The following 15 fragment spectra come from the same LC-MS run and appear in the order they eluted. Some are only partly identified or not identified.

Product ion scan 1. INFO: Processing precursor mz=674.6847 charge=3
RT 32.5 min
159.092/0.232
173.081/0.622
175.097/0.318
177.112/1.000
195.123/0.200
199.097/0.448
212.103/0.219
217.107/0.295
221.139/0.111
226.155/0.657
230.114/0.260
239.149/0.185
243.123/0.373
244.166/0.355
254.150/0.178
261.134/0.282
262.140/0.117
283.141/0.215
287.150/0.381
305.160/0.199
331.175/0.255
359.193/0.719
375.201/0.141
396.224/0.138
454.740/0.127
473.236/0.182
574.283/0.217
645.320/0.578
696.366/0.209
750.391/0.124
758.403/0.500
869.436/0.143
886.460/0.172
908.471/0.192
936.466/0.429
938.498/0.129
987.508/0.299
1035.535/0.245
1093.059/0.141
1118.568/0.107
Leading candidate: GTLIGHNGWVTQIATNPKD (99%)
Error: -0.4 ppm | Observed mass: 2021.032 Da | Residues the ladder does not order: G1-G8, K18-D19
Explained peaks: 159.092 = immonium W | 244.166 = a3 | 254.150 = b3-18 | 262.140 = y2 | 359.193 = y3 | 473.236 = y4 | 574.283 = y5 | 645.320 = y6 | 750.391 = b8 | 758.403 = y7 | 869.436 = y8-17 | 886.460 = y8 | 908.471 = a9 | 936.466 = b9 | 987.508 = y9 | 1035.535 = b10 | 1118.568 = b11-18

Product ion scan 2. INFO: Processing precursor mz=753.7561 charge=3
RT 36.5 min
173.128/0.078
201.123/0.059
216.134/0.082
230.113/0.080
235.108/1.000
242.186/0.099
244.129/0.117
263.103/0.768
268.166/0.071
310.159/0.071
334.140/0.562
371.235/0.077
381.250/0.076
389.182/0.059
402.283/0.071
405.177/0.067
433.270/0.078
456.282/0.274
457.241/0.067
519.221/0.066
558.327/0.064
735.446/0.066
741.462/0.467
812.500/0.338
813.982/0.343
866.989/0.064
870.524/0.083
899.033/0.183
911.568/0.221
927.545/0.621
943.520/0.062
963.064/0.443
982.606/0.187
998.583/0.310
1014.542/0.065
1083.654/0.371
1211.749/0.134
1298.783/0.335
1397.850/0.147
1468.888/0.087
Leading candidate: DFAAGGISAAVSKTAVAPIERVK as its M+1 isotope (99%)
Observed mass: 2258.246 Da (M+1 peak) | Residues the ladder does not order: D1-F2, S8-A9, P18-E20, R21-K23
Explained peaks: 173.128 = int. IS-28 | 201.123 = int. IS | 216.134 = int. SK | 230.113 = int. SAA | 235.108 = a2 | 263.103 = b2 | 268.166 = int. VAP | 334.140 = b3 | 371.235 = y6^2 | 381.250 = int. VAPI | 402.283 = y3 | 405.177 = b4 | 519.221 = b6 | 741.462 = y6 | 812.500 = y7 | 813.982 = y16^2 | 870.524 = y17^2 | 899.033 = y18^2 | 911.568 = y8 | 927.545 = y19^2 | 963.064 = y20^2 | 982.606 = y9 | 998.583 = y21^2 | 1083.654 = y10 | 1211.749 = y11 | 1298.783 = y12 | 1397.850 = y13 | 1468.888 = y14

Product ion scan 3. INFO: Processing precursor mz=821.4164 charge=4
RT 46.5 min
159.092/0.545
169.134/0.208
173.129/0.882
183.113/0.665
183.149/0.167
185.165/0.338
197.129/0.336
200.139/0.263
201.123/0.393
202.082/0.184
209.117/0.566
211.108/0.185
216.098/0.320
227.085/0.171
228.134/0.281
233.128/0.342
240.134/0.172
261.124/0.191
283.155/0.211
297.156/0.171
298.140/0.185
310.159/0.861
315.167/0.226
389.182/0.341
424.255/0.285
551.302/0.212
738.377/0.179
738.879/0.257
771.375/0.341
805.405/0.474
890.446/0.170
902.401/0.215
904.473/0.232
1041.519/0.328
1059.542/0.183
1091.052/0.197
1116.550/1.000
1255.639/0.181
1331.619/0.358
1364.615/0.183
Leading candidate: VTGGSLEESQLVSGVAFKKTFSYAGFEM[Oxidation]APK as its M+1 isotope (60%); or other (40%)
Observed mass: 3281.636 Da (M+1 peak)
Explained peaks: 173.129 = a2 | 183.113 = b2-18 | 201.123 = b2 | 202.082 = int. GGS | 216.098 = int. TGG | 228.134 = int. GVA | 240.134 = b3-18 | 297.156 = b4-18 | 315.167 = b4 | 389.182 = y7-18^2 | 1041.519 = y19^2 | 1091.052 = y20^2 | 1364.615 = y12

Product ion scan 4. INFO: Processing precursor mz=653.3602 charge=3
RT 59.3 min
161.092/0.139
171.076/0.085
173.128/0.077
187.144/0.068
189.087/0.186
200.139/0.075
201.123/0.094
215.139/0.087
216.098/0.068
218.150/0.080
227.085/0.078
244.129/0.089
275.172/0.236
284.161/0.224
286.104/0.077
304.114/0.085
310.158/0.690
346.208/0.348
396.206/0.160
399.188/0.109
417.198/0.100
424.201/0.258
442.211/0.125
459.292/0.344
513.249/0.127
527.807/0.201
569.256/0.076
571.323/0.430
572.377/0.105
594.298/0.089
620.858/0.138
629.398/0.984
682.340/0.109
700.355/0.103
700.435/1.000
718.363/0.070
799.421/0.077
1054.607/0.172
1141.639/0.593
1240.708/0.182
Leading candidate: STLTDSLVSK[Biotin]AGIIAGAK (90%)
Error: +1.7 ppm | Observed mass: 1957.059 Da | Residues the ladder does not order: S1-T2, L3-L7, A17-K18
Explained peaks: 161.092 = a2 | 171.076 = b2-18 | 187.144 = int. TL-28 | 189.087 = b2 | 200.139 = y2-18 | 201.123 = y2-17 | 215.139 = int. TL | 218.150 = y2 | 275.172 = y3 | 284.161 = b3-18 | 286.104 = int. TDS-18 | 304.114 = int. TDS | 346.208 = y4 | 417.198 = int. LTDS | 424.201 = int. SK[Biotin]-18 | 442.211 = int. SK[Biotin] | 459.292 = y5 | 513.249 = int. SK[Biotin]A | 527.807 = y9^2 | 571.323 = y10^2 | 572.377 = y6 | 620.858 = y11^2 | 629.398 = y7 | 700.355 = b7-18 | 700.435 = y8 | 718.363 = b7 | 799.421 = b8-18 | 1054.607 = y9 | 1141.639 = y10 | 1240.708 = y11

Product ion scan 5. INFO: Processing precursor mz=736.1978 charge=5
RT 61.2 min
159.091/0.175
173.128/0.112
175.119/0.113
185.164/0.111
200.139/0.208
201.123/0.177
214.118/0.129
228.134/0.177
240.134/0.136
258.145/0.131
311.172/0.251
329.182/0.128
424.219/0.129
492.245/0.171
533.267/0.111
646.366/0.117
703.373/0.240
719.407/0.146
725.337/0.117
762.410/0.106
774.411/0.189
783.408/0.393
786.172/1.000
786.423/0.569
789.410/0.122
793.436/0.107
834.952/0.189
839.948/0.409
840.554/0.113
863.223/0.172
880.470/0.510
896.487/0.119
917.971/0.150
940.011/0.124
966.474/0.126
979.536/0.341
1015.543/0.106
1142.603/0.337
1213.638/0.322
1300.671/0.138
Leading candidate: VHC[Carbamidomethyl]LNTLFSKLQINQSIIFC[Carbamidomethyl]NSTQRVELLAK as its M+2 isotope (60%); or other (40%)
Observed mass: 3675.953 Da (M+2 peak)
Explained peaks: 200.139 = y2-18 | 201.123 = y2-17 | 311.172 = int. LNT-18 | 329.182 = int. LNT | 492.245 = b4-18 | 725.337 = b6 | 774.411 = y13-18^2 | 783.408 = y13^2 | 834.952 = b14^2 | 839.948 = y14^2 | 896.487 = y15^2 | 940.011 = y16^2 | 1300.671 = b22-18^2

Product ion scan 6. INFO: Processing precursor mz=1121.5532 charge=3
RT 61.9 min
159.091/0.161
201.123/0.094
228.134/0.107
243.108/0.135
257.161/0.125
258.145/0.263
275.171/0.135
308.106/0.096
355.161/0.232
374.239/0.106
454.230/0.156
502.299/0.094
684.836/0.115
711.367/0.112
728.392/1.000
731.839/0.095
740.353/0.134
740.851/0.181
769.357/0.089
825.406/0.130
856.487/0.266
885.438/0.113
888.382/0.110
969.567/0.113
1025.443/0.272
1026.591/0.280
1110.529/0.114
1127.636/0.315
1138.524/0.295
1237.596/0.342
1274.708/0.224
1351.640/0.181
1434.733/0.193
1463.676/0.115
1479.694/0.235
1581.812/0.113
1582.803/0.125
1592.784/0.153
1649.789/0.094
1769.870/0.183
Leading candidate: LGSSQNWDHIVNQIGMFC[Carbamidomethyl]FTGLKPEQVQK as its M+1 isotope (99%)
Observed mass: 3361.638 Da (M+1 peak) | Residues the ladder does not order: L1-S3, S4-D8, P24-E25, Q28-K29
Explained peaks: 159.091 = immonium W | 228.134 = int. QV | 243.108 = int. QN | 257.161 = y2-18 | 258.145 = b3 | 275.171 = y2 | 308.106 = int. FC[Carbamidomethyl] | 355.161 = int. PEQ | 374.239 = y3 | 454.230 = int. PEQV | 502.299 = y4 | 711.367 = y6-17 | 728.392 = y6 | 731.839 = b13-17^2 | 740.353 = b13^2 | 740.851 = b13^2 13C | 825.406 = b15^2 | 856.487 = y7 | 885.438 = y15^2 | 888.382 = b8 | 969.567 = y8 | 1025.443 = b9 | 1026.591 = y9 | 1110.529 = a10 | 1127.636 = y10 | 1138.524 = b10 | 1237.596 = b11 | 1274.708 = y11 | 1351.640 = b12 | 1434.733 = y12 | 1479.694 = b13 | 1581.812 = y13 | 1582.803 = y13 13C | 1592.784 = b14 | 1649.789 = b15 | 1769.870 = y15

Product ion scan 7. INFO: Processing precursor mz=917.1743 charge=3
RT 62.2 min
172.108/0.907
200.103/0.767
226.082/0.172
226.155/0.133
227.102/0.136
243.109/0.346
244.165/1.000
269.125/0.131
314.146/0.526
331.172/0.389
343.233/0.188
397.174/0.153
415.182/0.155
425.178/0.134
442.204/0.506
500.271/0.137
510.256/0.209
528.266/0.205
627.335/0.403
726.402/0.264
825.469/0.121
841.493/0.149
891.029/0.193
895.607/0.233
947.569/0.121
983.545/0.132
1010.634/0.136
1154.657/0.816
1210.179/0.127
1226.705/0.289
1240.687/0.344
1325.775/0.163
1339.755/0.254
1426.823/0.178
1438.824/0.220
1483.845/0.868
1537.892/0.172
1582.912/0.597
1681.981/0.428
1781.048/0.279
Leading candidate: [Carbamidomethyl]-AANQPESTIVVVGTVTDDARLLVVPK (70%); or other (30%)
Observed mass: 2748.501 Da
Explained peaks: 172.108 = a2 | 200.103 = b2 | 226.155 = y2-18 | 227.102 = int. PE | 243.109 = int. NQ | 244.165 = y2 | 314.146 = b3 | 343.233 = y3 | 415.182 = int. PEST | 425.178 = b4-17 | 442.204 = b4 | 528.266 = int. PESTI | 627.335 = int. PESTIV | 841.493 = y16^2 | 891.029 = y17^2 | 895.607 = y8 | 947.569 = y18^2 | 1010.634 = y9 | 1154.657 = y22^2 | 1210.179 = y23-17^2 | 1226.705 = y11 | 1325.775 = y12 | 1426.823 = y13 | 1483.845 = y14 | 1582.912 = y15 | 1681.981 = y16 | 1781.048 = y17

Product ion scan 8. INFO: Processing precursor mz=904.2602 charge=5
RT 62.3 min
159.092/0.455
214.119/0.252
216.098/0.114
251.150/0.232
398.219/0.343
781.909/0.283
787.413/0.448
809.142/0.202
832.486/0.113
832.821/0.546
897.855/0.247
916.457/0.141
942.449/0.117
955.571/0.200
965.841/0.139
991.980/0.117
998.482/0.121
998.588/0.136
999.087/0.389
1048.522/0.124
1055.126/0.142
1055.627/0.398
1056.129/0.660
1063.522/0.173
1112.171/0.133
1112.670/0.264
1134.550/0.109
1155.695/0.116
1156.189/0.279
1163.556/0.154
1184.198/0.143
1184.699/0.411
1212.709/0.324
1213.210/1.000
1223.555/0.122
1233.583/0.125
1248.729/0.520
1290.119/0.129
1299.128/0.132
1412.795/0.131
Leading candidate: IHFPLVTYAPVISAEKAYHEQLSVAEITNAC[Carbamidomethyl]FEPANQMVK as its M+1 isotope (60%); or other (40%)
Observed mass: 4516.265 Da (M+1 peak)
Explained peaks: 251.150 = b2 | 398.219 = b3 | 787.413 = y7 | 916.457 = y8 | 1063.522 = y9 | 1223.555 = y10

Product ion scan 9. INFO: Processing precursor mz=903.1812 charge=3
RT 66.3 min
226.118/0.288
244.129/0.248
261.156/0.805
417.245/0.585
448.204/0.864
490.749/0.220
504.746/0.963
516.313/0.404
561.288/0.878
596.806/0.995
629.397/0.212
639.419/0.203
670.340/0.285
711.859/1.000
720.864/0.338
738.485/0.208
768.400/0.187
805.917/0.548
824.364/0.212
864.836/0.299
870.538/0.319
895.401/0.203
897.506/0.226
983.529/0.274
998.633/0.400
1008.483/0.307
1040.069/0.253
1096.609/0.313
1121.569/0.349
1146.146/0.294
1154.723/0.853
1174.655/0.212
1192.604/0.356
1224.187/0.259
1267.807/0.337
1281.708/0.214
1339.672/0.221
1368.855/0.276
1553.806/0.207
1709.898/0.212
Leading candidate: N[Deamidated]GQTREHALLAFTLGVKQLIVGVNK (75%); or NGQ[Deamidated]TREHALLAFTLGVKQLIVGVNK (15%)
The fragments leave the site open.
Observed mass: 2706.522 Da
Explained peaks, taking the likeliest candidate: 244.129 = y2-17 | 261.156 = y2 | 417.245 = y4 | 448.204 = b8^2 | 504.746 = b9^2 | 516.313 = y5 | 561.288 = b10^2 | 596.806 = b11^2 | 629.397 = y6 | 670.340 = b12^2 | 711.859 = b13-18^2 | 720.864 = b13^2 | 768.400 = b14-18^2 | 805.917 = b15^2 | 824.364 = b7 | 864.836 = y24^3 | 870.538 = y8 | 895.401 = b8 | 897.506 = p-17^3 | 983.529 = b18^2 | 998.633 = y9 | 1008.483 = b9 | 1040.069 = b19^2 | 1096.609 = b20^2 | 1121.569 = b10 | 1146.146 = b21^2 | 1154.723 = y11 | 1174.655 = b22^2 | 1192.604 = b11 | 1224.187 = b23^2 | 1267.807 = y12 | 1339.672 = b12 | 1368.855 = y13 | 1553.806 = b14 | 1709.898 = b16

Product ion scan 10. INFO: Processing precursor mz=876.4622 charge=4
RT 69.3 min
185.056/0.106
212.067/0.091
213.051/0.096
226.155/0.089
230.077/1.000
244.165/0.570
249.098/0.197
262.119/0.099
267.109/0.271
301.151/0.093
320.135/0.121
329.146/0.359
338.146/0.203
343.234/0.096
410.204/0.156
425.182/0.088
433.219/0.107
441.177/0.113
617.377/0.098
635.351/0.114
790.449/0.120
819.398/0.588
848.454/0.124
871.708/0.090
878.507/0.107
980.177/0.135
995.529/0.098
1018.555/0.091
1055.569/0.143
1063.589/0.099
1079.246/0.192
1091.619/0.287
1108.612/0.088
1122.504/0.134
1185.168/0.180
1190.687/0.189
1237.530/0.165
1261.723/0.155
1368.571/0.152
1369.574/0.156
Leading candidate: EHALLAFTLGVKQLIVGVNKMDSSEPPYSEAR as its M+3 isotope (45%); or EHALLAFTLGVKQLIVGVN[Deamidated]KMDSSEPPYSEAR as its M+2 isotope (10%); or other (45%)
The extra dalton could be deamidation or an isotope peak.
Observed mass: 3501.820 Da (M+3 peak)
Explained peaks, taking the likeliest candidate: 249.098 = b2-18 | 267.109 = b2 | 320.135 = b3-18 | 338.146 = b3 | 410.204 = y7^2 | 433.219 = b4-18 | 635.351 = b6 | 819.398 = y7 | 1122.504 = y10 | 1237.530 = y11 | 1368.571 = y12 | 1369.574 = y12 13C

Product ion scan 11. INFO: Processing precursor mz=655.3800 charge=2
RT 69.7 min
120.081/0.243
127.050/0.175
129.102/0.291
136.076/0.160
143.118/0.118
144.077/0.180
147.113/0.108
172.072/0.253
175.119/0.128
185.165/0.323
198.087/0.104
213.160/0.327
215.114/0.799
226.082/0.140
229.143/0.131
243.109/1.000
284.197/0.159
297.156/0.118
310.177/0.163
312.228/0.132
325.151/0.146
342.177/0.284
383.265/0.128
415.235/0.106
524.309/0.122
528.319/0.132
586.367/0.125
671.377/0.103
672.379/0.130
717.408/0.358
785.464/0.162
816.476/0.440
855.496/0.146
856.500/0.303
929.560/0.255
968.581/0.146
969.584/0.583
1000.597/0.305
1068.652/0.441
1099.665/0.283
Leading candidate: [Carbamidomethyl]-NAVLAIFTIYK (70%); or other (30%)
Observed mass: 1308.745 Da
Explained peaks: 120.081 = immonium F | 129.102 = y1-18 | 136.076 = immonium Y | 144.077 = a1 | 147.113 = y1 | 172.072 = b1 | 185.165 = int. VL-28 | 213.160 = int. VL | 215.114 = a2 | 226.082 = b2-17 | 243.109 = b2 | 284.197 = int. AVL | 310.177 = y2 | 325.151 = b3-17 | 342.177 = b3 | 524.309 = y4 | 671.377 = y5 | 855.496 = y7 | 968.581 = y8

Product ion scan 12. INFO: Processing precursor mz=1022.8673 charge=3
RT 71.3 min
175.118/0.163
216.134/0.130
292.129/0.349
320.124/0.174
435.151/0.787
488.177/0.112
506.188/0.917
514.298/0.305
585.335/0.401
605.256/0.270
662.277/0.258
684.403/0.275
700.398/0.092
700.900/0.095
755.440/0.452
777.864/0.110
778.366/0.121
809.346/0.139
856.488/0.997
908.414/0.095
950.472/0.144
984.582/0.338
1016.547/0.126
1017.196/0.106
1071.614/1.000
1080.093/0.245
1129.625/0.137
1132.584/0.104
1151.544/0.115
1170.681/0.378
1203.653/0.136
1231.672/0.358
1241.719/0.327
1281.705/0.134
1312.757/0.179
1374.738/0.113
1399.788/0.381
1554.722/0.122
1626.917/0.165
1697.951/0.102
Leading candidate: [Carbamidomethyl]-DFDAVGFVKDFAAGGISAAVSKTAVAPIER (75%); or other (25%)
Observed mass: 3065.580 Da
Explained peaks: 175.118 = y1 | 216.134 = int. SK | 292.129 = a2 | 320.124 = b2 | 435.151 = b3 | 488.177 = b4-18 | 506.188 = b4 | 514.298 = y4 | 585.335 = y5 | 605.256 = b5 | 662.277 = b6 | 684.403 = y6 | 700.398 = y14^2 | 700.900 = y14^2 13C | 755.440 = y7 | 777.864 = b15^2 | 778.366 = b15^2 13C | 809.346 = b7 | 856.488 = y8 | 908.414 = b8 | 984.582 = y9 | 1017.196 = p-17^3 | 1071.614 = y10 | 1080.093 = y22^2 | 1129.625 = y23^2 | 1151.544 = b10 | 1170.681 = y11 | 1231.672 = y25^2 | 1241.719 = y12 | 1312.757 = y13 | 1399.788 = y14 | 1554.722 = b15 | 1626.917 = y17 | 1697.951 = y18

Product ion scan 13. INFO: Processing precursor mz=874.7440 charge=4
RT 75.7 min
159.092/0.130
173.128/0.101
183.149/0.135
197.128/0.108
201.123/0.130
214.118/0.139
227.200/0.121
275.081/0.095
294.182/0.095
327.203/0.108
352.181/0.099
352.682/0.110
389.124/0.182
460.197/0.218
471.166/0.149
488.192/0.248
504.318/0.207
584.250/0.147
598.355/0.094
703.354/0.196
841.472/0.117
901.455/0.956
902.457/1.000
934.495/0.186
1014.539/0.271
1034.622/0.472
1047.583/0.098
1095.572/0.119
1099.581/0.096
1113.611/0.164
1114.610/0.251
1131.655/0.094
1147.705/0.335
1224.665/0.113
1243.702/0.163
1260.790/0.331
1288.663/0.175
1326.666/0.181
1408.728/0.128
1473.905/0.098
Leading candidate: ALGVDPQTVQIPVIGGHSGVTILPVLSQSQPLFK (60%); or other (40%)
Observed mass: 3494.947 Da
Explained peaks: 294.182 = y2 | 504.318 = y4 | 934.495 = y8 | 1047.583 = y9 | 1243.702 = y11

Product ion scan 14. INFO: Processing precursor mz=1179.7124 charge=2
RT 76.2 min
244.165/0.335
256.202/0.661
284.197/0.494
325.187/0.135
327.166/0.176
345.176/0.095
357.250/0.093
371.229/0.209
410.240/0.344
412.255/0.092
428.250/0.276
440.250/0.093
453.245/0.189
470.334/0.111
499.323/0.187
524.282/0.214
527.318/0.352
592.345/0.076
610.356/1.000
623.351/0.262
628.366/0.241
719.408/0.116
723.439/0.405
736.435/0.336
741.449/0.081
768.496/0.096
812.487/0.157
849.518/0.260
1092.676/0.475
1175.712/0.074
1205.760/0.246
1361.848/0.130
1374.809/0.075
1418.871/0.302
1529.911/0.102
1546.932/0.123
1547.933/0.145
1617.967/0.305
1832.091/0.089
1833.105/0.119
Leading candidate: [Carbamidomethyl]-LLSGVTIAQGGVLPNIQAVLLPK (75%); or other (25%)
Observed mass: 2357.410 Da
Explained peaks: 244.165 = y2 | 256.202 = a2 | 284.197 = b2 | 325.187 = int. LPN | 345.176 = int. SGVT | 357.250 = y3 | 371.229 = b3 | 410.240 = b4-18 | 412.255 = int. IQAV | 428.250 = b4 | 453.245 = int. PNIQ | 470.334 = y4 | 499.323 = a5 | 524.282 = int. PNIQA | 527.318 = b5 | 610.356 = b6-18 | 623.351 = int. PNIQAV | 628.366 = b6 | 723.439 = b7-18 | 741.449 = b7 | 768.496 = y7 | 812.487 = b8 | 1092.676 = y10 | 1205.760 = y11 | 1361.848 = y13 | 1418.871 = y14 | 1529.911 = y15-17 | 1546.932 = y15 | 1547.933 = y15 13C | 1617.967 = y16 | 1832.091 = y18 | 1833.105 = y18 13C

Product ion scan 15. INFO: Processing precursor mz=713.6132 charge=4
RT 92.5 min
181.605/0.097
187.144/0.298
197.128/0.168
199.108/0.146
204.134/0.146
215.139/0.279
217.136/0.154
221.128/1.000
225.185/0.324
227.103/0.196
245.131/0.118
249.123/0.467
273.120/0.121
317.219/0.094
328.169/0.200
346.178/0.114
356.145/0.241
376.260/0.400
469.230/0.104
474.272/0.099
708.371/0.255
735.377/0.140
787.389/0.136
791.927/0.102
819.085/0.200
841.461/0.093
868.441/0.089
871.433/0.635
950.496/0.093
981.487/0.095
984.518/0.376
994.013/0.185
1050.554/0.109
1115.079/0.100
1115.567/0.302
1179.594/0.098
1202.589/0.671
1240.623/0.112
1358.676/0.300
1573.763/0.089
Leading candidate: TFFPEEISSMVLTKMKETAEAYLGK as its M+1 isotope (99%)
Observed mass: 2850.424 Da (M+1 peak) | Residues the ladder does not order: T1-F2, S9-M10, L12-K14, E17-Y22, G24-K25
Explained peaks: 187.144 = int. LT-28 | 197.128 = int. LT-18 | 199.108 = int. PE-28 | 204.134 = y2 | 215.139 = int. LT | 221.128 = a2 | 227.103 = int. PE | 249.123 = b2 | 317.219 = y3 | 356.145 = int. PEE | 469.230 = int. PEEI | 474.272 = int. LTKM | 791.927 = y14^2 | 819.085 = y22^3 | 841.461 = y15^2 | 871.433 = b15^2 | 950.496 = y17^2 | 981.487 = y9 | 994.013 = y18^2 | 1050.554 = y19^2 | 1115.079 = y20^2 | 1179.594 = y21^2 | 1240.623 = y11

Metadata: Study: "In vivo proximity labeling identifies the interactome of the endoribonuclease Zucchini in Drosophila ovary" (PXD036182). Organism(s): Drosophila melanogaster. Sample conditions: material: ovary; genotype: transgenic Zucchini-TurboID; treatment: bait: Zucchini-TurboID; extract: streptavidin-enriched biotinylated peptides. Proteins were cut into peptides with trypsin. Fragment spectra were generated by HCD and measured on Orbitrap Eclipse.